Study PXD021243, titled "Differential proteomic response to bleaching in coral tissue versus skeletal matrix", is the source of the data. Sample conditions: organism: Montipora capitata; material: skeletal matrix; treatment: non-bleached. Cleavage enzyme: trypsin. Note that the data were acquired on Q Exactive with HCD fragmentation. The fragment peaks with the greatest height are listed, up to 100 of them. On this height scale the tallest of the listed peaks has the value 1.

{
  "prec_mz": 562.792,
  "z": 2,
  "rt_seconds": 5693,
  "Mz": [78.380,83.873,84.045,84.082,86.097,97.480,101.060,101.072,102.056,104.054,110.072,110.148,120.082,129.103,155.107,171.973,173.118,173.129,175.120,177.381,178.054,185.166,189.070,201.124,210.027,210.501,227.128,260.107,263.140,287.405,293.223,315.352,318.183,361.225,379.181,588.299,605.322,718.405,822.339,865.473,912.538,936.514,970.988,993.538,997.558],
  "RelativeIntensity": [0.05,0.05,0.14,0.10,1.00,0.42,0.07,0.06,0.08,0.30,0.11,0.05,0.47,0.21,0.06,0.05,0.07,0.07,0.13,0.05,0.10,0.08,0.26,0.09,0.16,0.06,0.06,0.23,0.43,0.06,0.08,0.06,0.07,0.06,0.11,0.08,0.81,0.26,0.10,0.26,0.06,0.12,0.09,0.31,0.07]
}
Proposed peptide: MGAFLPWFR
Conf.: 99%
Mods: none
Calculated mass: 1123.5637 Da
Bond coverage: 6 of 8
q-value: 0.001
Assignments: 86.097 -> Imm-L/I, 605.322 -> y4, 120.082 -> Imm-F, 993.538 -> y8, 104.054 -> Imm-M, 865.473 -> y6, 718.405 -> y5, 189.070 -> b2, 260.107 -> b3, 175.120 -> y1, 936.514 -> y7, 588.299 -> y4-NH3